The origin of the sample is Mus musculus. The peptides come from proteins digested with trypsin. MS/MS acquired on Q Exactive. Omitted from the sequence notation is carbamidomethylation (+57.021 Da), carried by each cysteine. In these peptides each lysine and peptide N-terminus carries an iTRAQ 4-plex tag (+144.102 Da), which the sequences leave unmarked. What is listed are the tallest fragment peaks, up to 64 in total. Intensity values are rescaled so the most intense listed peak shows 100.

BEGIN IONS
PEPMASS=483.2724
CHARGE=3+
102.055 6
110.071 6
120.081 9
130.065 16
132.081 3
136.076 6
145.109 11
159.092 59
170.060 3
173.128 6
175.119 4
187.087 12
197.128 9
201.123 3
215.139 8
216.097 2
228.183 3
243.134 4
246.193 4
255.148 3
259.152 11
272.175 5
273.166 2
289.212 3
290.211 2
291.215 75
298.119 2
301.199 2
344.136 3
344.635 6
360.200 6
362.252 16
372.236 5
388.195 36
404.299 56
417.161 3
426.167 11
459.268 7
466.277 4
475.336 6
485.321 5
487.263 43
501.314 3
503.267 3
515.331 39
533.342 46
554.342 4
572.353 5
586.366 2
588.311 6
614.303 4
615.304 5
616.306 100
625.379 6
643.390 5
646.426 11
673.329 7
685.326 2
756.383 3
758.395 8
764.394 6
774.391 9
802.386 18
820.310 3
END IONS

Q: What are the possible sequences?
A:
1) NEVEWIELK (99%)

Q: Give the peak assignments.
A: 291.215 -> y1+, 404.299 -> y2+, 533.342 -> y3+, 646.426 -> y4+, 259.152 -> b1+, 388.195 -> b2+, 487.263 -> b3+, 616.306 -> b4+, 802.386 -> b5+, 515.331 -> y3-H2O+, 360.200 -> a2+, 459.268 -> a3+, 588.311 -> a4+, 774.391 -> a5+, 215.139 -> internal IE-CO, 243.134 -> internal IE, 102.055 -> imm(E), 159.092 -> imm(W), 145.109 -> cleaved tag

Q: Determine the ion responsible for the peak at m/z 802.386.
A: The ion at m/z 802.386 is b5+, corresponding to the first 5 residues (NEVEW), charge 1+.

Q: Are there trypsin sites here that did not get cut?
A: Zero.

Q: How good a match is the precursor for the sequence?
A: The calculated m/z is 483.2727, so the error is -0.6 ppm.

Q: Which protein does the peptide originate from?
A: Predicted gene 1096 (Gm1096, A0ABA7IXB7), residues 41 to 49.